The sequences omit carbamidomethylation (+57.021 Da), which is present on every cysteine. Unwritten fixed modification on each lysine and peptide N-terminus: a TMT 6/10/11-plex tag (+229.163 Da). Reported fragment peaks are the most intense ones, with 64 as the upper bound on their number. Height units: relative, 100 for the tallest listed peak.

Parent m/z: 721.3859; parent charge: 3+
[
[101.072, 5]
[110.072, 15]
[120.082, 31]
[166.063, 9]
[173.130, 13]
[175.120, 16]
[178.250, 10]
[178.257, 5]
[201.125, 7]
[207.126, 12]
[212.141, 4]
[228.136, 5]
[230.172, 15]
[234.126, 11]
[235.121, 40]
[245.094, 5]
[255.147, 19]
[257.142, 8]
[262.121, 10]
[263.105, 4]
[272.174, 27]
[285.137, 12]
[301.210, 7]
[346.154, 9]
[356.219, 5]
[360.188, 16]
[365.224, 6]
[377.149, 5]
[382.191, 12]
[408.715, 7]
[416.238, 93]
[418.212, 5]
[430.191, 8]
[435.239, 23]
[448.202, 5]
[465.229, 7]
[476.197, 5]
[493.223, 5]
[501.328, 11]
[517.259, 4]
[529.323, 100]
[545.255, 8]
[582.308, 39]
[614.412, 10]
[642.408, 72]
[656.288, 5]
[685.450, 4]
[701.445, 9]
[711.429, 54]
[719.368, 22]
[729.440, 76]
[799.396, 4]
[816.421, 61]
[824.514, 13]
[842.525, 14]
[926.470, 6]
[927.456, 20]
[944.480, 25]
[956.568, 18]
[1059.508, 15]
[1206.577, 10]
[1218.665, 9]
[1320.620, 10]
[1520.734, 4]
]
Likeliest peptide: ADLISINFDQPHFYPR - firm, 99%
Mods: only the fixed ones | Elemental formula: C98[13C]4H149N24[15N]O27 | Calculated mass: 2161.1159 Da | Error: +9.2 ppm | Cleavages seen: 15 of 15 | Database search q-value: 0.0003 | Source protein: 5-methylthioadenosine/S-adenosylhomocysteine deaminase (mtaD, B8FRL9) | Protein's organism: Desulfitobacterium hafniense | Measured neutral mass: 2161.136 Da | Order not shown by the fragments: none
Assigned peaks:
[
[101.072, 5] (imm. Q)
[110.072, 15] (imm. H)
[120.082, 31] (imm. F)
[166.063, 9] (none)
[173.130, 13] (int. IS-CO)
[175.120, 16] (y1)
[178.250, 10] (none)
[178.257, 5] (none)
[201.125, 7] (int. IS)
[207.126, 12] (int. PH-CO)
[212.141, 4] (none)
[228.136, 5] (int. IN)
[230.172, 15] (tag ion)
[234.126, 11] (int. NF-CO)
[235.121, 40] (int. PH)
[245.094, 5] (none)
[255.147, 19] (y2-NH3)
[257.142, 8] (int. HF-CO)
[262.121, 10] (int. NF)
[263.105, 4] (int. FD)
[272.174, 27] (y2)
[285.137, 12] (int. HF)
[301.210, 7] (b1)
[346.154, 9] (none)
[356.219, 5] (none)
[360.188, 16] (y5 2+)
[365.224, 6] (none)
[377.149, 5] (int. NFD)
[382.191, 12] (int. PHF)
[408.715, 7] (y6 2+)
[416.238, 93] (b2)
[418.212, 5] (y3-NH3)
[430.191, 8] (none)
[435.239, 23] (y3)
[448.202, 5] (int. HFY)
[465.229, 7] (none)
[476.197, 5] (none)
[493.223, 5] (none)
[501.328, 11] (a3)
[517.259, 4] (none)
[529.323, 100] (b3)
[545.255, 8] (int. PHFY)
[582.308, 39] (y4)
[614.412, 10] (a4)
[642.408, 72] (b4)
[656.288, 5] (none)
[685.450, 4] (none)
[701.445, 9] (a5)
[711.429, 54] (b5-H2O)
[719.368, 22] (y5)
[729.440, 76] (b5)
[799.396, 4] (y6-NH3)
[816.421, 61] (y6)
[824.514, 13] (b6-H2O)
[842.525, 14] (b6)
[926.470, 6] (none)
[927.456, 20] (y7-NH3)
[944.480, 25] (y7)
[956.568, 18] (b7)
[1059.508, 15] (y8)
[1206.577, 10] (y9)
[1218.665, 9] (b9)
[1320.620, 10] (y10)
[1520.734, 4] (y12)
]

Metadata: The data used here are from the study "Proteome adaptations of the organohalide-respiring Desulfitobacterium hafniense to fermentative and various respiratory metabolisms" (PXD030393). The biological material was derived from Desulfitobacterium hafniense DCB-2. Conditions of this sample: strain: DCB-2; material: cells; extract: OFF-Gel peptide fraction; fraction: 05. For digestion, trypsin was used. Recorded with HCD fragmentation (instrument: Orbitrap Fusion Lumos).